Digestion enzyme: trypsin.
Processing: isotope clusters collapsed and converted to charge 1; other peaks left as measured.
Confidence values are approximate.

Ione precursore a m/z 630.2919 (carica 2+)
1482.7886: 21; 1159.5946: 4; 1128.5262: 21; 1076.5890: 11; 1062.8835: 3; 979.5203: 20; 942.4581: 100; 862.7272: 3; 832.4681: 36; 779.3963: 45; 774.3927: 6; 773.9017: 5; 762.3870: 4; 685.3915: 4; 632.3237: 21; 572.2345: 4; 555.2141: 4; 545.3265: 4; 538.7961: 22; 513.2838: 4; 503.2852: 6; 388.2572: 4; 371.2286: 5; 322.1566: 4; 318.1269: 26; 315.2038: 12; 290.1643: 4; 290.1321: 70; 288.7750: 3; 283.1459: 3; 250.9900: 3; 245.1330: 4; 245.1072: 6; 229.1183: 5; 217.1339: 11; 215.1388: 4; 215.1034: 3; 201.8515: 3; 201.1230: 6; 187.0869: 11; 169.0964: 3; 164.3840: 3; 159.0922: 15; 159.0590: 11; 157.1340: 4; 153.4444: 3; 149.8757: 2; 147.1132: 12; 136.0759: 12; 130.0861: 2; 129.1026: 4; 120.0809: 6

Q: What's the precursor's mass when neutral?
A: Result 1258.569 Da; calc: (m/z − 1.00728) × 2.

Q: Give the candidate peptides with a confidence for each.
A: MWYFEDQLK
Estimated probability: 0.99

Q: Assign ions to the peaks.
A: {"120.0809": "imm(F)", "129.1026": "y1-18", "130.0861": "y1-17", "136.0759": "imm(Y)", "147.1132": "y1", "159.0922": "imm(W)", "290.1321": "a2", "318.1269": "b2", "371.2286": "y3-17", "388.2572": "y3", "503.2852": "y4", "632.3237": "y5", "779.3963": "y6", "942.4581": "y7", "1128.5262": "y8"}

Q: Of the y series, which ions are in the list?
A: y1, y3, y4, y5, y6, y7 and y8.

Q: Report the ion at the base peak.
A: The identity of the m/z 942.4581 peak is y7: the last 7 residues (YFEDQLK), charge 1+.

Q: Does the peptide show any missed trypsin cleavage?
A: No missed cleavages.